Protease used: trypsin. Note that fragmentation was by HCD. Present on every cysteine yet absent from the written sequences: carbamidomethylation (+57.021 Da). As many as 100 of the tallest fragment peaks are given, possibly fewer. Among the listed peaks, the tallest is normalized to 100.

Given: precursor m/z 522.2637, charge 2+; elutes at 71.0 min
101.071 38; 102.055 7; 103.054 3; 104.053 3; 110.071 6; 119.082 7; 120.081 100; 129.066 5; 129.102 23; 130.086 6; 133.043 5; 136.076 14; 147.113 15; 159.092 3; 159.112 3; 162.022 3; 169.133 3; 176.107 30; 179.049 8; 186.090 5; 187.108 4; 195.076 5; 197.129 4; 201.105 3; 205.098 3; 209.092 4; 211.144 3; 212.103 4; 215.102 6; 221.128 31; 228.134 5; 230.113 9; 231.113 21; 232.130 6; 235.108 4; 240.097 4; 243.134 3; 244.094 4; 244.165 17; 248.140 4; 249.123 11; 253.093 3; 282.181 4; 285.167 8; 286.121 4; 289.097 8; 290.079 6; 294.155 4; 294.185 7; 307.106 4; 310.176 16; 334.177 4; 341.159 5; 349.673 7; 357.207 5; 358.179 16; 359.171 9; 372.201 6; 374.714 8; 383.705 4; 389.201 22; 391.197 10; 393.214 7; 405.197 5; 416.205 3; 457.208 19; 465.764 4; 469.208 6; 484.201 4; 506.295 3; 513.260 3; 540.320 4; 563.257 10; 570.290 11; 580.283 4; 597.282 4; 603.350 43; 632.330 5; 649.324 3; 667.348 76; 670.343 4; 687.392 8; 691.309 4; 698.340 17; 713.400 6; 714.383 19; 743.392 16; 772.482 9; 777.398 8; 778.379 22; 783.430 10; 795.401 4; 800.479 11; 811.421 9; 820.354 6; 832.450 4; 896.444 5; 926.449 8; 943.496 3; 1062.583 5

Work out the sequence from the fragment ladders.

Precursor m/z 522.2637, charge 2+, neutral mass 1042.513 Da.

Series: y; read from: C-terminus; start: water plus a proton (19.018):
y1 147.113: +128.095 = K
y2 310.176: +163.063 = Y
y3 457.208: +147.032 = M(+15.99)
y4 570.290: +113.082 = L/I
y5 667.348: +97.058 = P
y6 795.401: +128.053 = Q
Subtracting the last y ion from MH+: 248.12 = possibly F + T

The steps fix (248.12 Da)QPLM(ox)YK, where a mass stands for residues that they leave open. Any L could be I.

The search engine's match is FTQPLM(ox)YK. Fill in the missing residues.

Gap 248.12 -> FT (248.116)
The peptide's calculated mass is 1042.516 Da.

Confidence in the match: 99%
Interpreted peaks: 120.08 imm F, 667.35 y(5), 603.35 y(5)-CH4SO, 101.07 imm Q, 221.13 a(2), 129.10 y(1)-H2O, 778.38 y(6)-NH3, 231.11 b(2)-H2O, 457.21 y(3), 358.18 int PLM(ox), 310.18 y(2), 147.11 y(1), 136.08 imm Y, 570.29 y(4), 249.12 b(2), 359.17 b(3)-H2O, 393.21 y(3)-CH4SO, 130.09 y(1)-NH3, 334.18 y(5)(2+), 795.40 y(6), 832.45 y(7)-CH4SO, 513.26 p-H2O(2+), 104.05 imm M, 506.30 y(4)-CH4SO